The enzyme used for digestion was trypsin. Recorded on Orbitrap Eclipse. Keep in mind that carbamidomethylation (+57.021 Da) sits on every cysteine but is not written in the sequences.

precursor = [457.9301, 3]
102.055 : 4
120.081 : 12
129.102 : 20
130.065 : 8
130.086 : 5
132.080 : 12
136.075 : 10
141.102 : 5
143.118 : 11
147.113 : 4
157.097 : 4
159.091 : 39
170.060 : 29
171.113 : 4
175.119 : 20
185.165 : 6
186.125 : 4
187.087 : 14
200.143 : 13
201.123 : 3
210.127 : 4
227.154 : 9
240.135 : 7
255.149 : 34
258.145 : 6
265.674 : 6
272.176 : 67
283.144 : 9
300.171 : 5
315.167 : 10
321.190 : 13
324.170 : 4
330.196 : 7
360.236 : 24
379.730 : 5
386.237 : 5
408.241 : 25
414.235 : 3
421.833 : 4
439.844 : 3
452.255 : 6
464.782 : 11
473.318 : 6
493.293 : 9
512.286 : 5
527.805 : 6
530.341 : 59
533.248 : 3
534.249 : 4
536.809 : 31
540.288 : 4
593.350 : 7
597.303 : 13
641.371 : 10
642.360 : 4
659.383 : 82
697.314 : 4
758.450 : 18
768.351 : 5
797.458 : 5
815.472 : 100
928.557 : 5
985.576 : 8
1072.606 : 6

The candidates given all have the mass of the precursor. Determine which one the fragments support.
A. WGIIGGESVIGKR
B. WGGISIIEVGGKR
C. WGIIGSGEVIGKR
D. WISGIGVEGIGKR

D fits best.

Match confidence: 99%
Annotation: y8 (815.472), y6 (659.383), a2 (272.176), y5 (530.341), immonium W (159.091), y11^2 (536.809), y8^2 (408.241), y3 (360.236), y1 (175.119), GV-28 internal (129.102), y7 (758.450), y6-18^2 (321.190), y9^2 (464.782), GI-28 internal (143.118), SGIG internal (315.167), y6-18 (641.371), y10^2 (493.293), y10 (985.576), y6^2 (330.196), ISG-18 internal (240.135), y12^2 (593.350), ISG internal (258.145), y5^2 (265.674), y11 (1072.606), y11-18^2 (527.805), p-17^3 (452.255), y4 (473.318), y9 (928.557), y7^2 (379.730), b2 (300.171), y8-18 (797.458), GV internal (157.097), immonium E (102.055), y6-17 (642.360), GK internal (186.125), GI internal (171.113), IS internal (201.123)